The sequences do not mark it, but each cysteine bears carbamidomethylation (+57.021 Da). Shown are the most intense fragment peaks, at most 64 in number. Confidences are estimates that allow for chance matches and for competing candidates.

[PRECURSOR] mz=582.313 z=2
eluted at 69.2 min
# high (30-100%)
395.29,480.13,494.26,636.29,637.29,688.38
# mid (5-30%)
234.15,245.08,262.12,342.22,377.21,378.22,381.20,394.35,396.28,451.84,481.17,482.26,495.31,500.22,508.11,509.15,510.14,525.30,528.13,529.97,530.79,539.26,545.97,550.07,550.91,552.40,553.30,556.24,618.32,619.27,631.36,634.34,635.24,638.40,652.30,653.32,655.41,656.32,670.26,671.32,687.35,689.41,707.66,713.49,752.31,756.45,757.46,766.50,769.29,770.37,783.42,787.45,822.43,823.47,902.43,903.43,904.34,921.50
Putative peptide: NFDVGHVPIR(+10.01) (0.99)
Modified residues: a heavy SILAC label on R10
Formula: C46[13C]6H80N12[15N]4O14
Backbone bonds with an ion: 7 of 9
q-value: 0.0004
Source protein: Methionine aminopeptidase 2 (METAP2, P50579)
Position in protein: 386-395
Identified fragments:
mz,ion
234.15,a2
245.08,b2-NH3
262.12,b2
377.21,b3 or y3-H2O
394.35,y7(2+)
395.29,y3
396.28,y3 M+1
451.84,y8(2+)
494.26,y4
495.31,y4 M+1
525.30,y9(2+)
631.36,y5
652.30,b6-H2O
670.26,b6
688.38,y6
689.41,y6 M+1
752.31,b7-NH3
769.29,b7
770.37,b7 M+1
787.45,y7
902.43,y8
903.43,y8 M+1

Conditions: This sample is of Homo sapiens origin. Conditions of this sample: strain: RPE-1; material: cell lysate; extract: GFP nanotrap immunoprecipitation; silac channels: GFP (light), GFP-SNX3 (medium), GFP-SNX12 (heavy). Digestion was done with trypsin. Measured on LTQ Orbitrap Velos (CID). MS2 resolution: low (0.5 m/z tolerance).